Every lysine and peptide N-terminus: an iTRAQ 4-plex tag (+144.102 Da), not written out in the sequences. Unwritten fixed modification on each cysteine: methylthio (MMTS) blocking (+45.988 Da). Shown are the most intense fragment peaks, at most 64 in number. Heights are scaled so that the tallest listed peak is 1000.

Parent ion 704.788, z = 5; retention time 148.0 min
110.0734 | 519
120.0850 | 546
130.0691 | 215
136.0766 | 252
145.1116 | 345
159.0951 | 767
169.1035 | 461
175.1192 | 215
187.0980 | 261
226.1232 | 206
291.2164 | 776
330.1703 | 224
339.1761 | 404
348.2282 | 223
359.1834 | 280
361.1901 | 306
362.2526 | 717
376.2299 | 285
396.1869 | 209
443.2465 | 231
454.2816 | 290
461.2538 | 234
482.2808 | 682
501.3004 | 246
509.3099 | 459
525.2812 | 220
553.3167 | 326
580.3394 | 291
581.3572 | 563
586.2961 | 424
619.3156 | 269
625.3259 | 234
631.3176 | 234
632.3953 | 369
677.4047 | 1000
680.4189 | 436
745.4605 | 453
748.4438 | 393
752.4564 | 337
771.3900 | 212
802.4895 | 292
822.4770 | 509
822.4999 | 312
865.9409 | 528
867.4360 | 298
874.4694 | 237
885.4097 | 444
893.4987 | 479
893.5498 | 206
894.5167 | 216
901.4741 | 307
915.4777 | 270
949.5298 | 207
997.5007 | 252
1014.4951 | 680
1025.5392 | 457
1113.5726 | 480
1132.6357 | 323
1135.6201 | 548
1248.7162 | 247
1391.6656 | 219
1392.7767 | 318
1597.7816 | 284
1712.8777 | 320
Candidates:
1) KTNLGFGEIGSHSNVYGVPAIGWVAPAFAK (confidence 0.90)
Calculated mass: 3518.9040 Da
Share of listed intensity explained: 31%
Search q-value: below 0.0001
Protein: Membrane protein involved in aromatic hydrocarbon degradation (DN052_09065, A0A2W1K1Q1)
Position in protein: 82-111
Taxon: Acidithiobacillus ferrooxidans
Labelled peaks:
110.0734: immonium H
136.0766: immonium Y
291.2164: y1+
362.2526: y2+
525.2812: internal PAIGW
632.3953: b3+
677.4047: y5+
748.4438: y6+
802.4895: b5+
865.9409: b14++
915.4777: b15++
1025.5392: b17++
1135.6201: b8+
1248.7162: b9+
1392.7767: b11+
1712.8777: b14-H2O+

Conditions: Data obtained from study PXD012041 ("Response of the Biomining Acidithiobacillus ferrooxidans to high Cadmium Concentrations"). The sample originates from Acidithiobacillus ferrooxidans ATCC 53993. The sample: strain: ATCC 53993; material: cells; itraq mix: control (114), adapted to 100 mM CdSO4 (115), 60 min shock in 75 mM CdSO4 (116). The peptides result from digestion with trypsin. Data were collected on TripleTOF 5600.